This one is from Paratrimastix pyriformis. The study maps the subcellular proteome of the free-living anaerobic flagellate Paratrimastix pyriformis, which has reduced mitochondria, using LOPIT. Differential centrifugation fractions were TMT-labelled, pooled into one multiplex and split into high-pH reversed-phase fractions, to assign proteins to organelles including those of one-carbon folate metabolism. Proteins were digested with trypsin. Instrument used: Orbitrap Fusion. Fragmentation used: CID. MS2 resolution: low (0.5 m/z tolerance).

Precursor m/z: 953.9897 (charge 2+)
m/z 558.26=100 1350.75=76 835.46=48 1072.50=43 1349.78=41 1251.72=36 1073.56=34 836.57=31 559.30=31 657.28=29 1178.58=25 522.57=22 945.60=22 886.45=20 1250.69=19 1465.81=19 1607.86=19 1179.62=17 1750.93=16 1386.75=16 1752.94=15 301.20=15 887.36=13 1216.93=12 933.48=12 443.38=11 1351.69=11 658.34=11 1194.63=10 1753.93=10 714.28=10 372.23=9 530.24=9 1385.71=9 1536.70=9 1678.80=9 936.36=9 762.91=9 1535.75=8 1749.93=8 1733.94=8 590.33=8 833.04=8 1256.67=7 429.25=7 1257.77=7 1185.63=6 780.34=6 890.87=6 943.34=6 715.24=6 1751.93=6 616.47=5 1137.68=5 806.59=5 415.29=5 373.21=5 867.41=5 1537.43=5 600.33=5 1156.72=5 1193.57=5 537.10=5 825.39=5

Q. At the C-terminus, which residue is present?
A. R, that is, arginine.

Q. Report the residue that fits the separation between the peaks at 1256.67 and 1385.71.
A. The gap is 129.04, which matches glutamate (E), residue mass 129.04.

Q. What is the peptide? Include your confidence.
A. [+229.1629]-AAADVGGGEDLAEYLAR
Posterior probability: 0.99
Next best: none in contention

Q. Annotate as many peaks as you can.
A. 301.20 b1, 372.23 b2, 415.29 a3, 443.38 b3, 522.57 y4, 530.24 a4, 558.26 b4, 559.30 b4 M+1, 657.28 b5, 658.34 b5 M+1, 714.28 b6, 715.24 b6 M+1, 835.46 y7, 836.57 y7 M+1, 933.48 y8-NH3, 1072.50 b10, 1073.56 b10 M+1, 1185.63 b11, 1193.57 y11, 1250.69 y12, 1256.67 b12, 1257.77 b12 M+1, 1349.78 y13, 1385.71 b13, 1535.75 y15, 1536.70 y15 M+1

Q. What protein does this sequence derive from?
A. Uncharacterized protein (PAPYR_3268, A0ABQ8UTD4), residues 534 to 550.

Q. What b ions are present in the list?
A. b1, b2, b3, b4, b5, b6, b10, b11, b12 and b13.